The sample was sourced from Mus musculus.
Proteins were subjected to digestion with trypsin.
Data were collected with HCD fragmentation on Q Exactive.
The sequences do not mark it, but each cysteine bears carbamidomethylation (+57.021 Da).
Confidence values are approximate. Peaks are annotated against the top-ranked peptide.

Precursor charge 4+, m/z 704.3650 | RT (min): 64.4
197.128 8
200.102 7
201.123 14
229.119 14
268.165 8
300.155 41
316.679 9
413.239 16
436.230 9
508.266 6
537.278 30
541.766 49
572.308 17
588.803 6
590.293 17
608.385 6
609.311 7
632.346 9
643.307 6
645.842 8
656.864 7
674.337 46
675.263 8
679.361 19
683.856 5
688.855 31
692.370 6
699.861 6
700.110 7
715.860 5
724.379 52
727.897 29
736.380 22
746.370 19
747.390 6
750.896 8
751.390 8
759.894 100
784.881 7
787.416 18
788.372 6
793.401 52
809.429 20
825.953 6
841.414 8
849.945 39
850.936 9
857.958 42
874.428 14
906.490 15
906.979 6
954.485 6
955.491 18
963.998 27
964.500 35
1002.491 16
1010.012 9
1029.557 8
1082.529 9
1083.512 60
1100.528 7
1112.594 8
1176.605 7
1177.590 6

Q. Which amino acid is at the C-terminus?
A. R, arginine.

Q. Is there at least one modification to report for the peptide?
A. Yes, namely oxidation on M17 and a diglycine remnant of ubiquitin on K18.

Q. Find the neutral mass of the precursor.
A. 2813.431 Da, found by subtracting 1.00728 from the m/z and multiplying the difference by 4.

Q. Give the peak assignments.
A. 436.230 (y3), 537.278 (y4), 674.337 (y5), 787.416 (y6), 1029.557 (y7), 1176.605 (y8), 588.803 (y8^2), 688.855 (y10^2), 724.379 (y11^2), 759.894 (y12^2), 809.429 (y13^2), 857.958 (y14^2), 572.308 (y14^3), 200.102 (b2), 1100.528 (b10), 1112.594 (y8-64), 656.864 (y10-64^2), 715.860 (y11-17^2), 727.897 (y12-64^2), 750.896 (y12-18^2), 751.390 (y12-17^2), 825.953 (y14-64^2), 632.346 (b6-18), 316.679 (b6-18^2), 1082.529 (b10-18), 1083.512 (b10-17), 541.766 (b10-18^2), 590.293 (b11-18^2), 699.861 (p-18^4), 700.110 (p-17^4), 197.128 (int PV), 201.123 (int LS), 268.165 (int PVA)

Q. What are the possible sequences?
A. QAILSHFSTDPVAASIM(+15.99)K(+114.04)IHTFNR (99%)

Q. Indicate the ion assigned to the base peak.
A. m/z 759.894, ion y12^2, the last 12 residues (AASIMKIHTFNR), charge 2+.

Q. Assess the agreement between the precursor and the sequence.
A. We calculate m/z 704.3643, so the error is +0.9 ppm.

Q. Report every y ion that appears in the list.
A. y3, y4, y5, y6, y7, y8, y10, y11, y12, y13 and y14.

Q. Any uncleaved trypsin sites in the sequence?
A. No.